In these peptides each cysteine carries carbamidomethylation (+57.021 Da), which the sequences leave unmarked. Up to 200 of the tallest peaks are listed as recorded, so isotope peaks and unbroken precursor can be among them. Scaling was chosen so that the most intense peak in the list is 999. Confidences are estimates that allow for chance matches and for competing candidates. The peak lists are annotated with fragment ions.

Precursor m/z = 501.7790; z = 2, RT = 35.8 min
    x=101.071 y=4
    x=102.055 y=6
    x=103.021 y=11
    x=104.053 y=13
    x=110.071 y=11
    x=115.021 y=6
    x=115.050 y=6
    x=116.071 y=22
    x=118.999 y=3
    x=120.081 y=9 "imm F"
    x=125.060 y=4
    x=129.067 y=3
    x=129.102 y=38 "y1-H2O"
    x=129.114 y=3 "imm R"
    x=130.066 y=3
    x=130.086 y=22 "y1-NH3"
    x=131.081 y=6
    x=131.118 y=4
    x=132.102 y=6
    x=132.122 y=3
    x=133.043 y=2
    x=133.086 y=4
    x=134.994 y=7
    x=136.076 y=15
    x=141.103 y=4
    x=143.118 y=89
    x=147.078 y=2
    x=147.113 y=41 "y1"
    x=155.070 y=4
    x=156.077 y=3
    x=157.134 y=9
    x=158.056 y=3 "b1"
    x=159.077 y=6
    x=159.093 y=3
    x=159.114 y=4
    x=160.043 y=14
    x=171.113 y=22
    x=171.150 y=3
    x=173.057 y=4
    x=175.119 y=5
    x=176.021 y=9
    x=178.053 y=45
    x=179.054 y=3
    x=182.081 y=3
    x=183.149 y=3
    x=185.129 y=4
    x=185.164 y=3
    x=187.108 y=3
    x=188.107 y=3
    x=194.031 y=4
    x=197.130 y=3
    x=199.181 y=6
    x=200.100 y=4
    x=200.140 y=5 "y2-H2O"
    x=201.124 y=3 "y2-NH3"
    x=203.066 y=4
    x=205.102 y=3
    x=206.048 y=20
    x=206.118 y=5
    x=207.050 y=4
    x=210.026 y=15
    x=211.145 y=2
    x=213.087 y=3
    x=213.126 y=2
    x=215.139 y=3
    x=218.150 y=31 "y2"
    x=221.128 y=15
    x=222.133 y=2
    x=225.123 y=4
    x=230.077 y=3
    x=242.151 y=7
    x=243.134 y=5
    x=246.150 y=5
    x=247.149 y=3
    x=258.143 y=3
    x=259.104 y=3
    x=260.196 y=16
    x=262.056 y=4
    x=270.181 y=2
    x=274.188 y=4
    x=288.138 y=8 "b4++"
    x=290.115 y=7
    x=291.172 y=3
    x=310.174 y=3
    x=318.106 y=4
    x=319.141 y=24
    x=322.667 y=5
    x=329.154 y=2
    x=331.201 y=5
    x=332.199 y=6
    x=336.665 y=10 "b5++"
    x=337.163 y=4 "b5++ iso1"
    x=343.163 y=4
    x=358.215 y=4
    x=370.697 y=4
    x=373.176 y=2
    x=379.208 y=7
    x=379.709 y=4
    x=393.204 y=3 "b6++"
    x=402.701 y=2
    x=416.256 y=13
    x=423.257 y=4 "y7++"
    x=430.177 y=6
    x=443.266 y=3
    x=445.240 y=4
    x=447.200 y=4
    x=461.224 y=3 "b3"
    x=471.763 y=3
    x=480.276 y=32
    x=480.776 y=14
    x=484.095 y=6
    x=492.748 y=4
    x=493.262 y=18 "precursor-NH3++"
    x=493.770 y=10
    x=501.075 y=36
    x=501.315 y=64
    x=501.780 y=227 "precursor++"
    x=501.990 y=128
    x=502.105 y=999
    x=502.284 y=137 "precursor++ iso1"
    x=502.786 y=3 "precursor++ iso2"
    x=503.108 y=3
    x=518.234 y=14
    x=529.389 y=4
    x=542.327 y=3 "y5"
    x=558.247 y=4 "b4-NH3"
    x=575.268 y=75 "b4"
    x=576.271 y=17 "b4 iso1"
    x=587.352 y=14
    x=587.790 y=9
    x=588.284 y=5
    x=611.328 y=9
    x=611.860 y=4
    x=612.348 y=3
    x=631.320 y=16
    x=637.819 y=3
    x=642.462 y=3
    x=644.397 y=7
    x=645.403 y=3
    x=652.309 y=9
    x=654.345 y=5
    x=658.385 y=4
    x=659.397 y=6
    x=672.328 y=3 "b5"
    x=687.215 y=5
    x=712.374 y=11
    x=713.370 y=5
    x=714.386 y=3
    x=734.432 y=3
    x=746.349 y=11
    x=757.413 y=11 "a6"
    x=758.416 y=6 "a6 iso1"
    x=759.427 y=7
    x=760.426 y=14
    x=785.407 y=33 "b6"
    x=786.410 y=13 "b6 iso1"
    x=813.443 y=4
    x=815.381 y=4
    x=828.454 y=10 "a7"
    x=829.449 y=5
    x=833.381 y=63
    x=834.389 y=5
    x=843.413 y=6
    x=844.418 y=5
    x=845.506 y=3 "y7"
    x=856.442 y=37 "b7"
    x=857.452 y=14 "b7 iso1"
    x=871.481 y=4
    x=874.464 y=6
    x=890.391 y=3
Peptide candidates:
1. [+43.0058]-NFRNPLAK, 0.75
Precursor neutral mass: 1001.543 Da

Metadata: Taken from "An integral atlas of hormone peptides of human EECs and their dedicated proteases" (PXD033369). The biological material was derived from Homo sapiens. Experimental condition: genotype: PCSK1 and PCSK2 double knockout. Protease used: trypsin. Measurements were performed with Orbitrap Exploris 480 as the instrument.